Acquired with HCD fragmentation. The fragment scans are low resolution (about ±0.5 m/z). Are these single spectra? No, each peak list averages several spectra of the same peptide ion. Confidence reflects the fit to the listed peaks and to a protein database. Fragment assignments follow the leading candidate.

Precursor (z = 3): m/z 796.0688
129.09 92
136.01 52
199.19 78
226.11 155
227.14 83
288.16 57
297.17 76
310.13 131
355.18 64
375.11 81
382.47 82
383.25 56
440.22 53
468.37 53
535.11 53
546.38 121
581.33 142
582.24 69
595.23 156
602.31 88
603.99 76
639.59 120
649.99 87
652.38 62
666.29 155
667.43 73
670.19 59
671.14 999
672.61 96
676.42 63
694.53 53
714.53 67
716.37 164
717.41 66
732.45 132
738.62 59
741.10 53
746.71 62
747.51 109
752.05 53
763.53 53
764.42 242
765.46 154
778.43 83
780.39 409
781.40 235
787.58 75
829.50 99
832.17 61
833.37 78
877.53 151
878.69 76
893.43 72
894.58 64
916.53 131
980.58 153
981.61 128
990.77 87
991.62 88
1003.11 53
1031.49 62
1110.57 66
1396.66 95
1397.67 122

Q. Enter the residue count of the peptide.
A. The peptide has 23 residues.

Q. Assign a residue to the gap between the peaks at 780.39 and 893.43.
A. The residue mass of leucine or isoleucine (L/I) is 113.08, which matches the gap of 113.04.

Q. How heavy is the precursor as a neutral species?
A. Mass (neutral) 2385.185 Da, computed as (m/z − 1.00728) × 3.

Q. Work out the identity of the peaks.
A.
mz,ion
595.23,y5
666.29,y6
780.39,y7
893.43,y8
980.58,y9
670.19,y12++
1396.66,y13
297.17,b3
226.11,b5++
764.42,b8
877.53,b9
639.59,b13++
747.51,b15++ or b8-NH3
667.43,y6 iso1
765.46,b8 iso1
781.40,y7 iso1
878.69,b9 iso1

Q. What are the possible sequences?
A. APKPGAELLLGDDESINATM(+15.99)TAR (0.99)

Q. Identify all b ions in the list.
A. b3, b5, b8, b9 and b13.

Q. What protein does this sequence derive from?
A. S-adenosylmethionine:tRNA ribosyltransferase-isomerase (queA, P0A7F9), residues 100 to 122.

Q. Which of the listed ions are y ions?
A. y5, y6, y7, y8, y9, y12 and y13.

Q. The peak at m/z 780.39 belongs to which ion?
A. Identity of m/z 780.39: y7 - the last 7 residues (NATMTAR), charge 1+.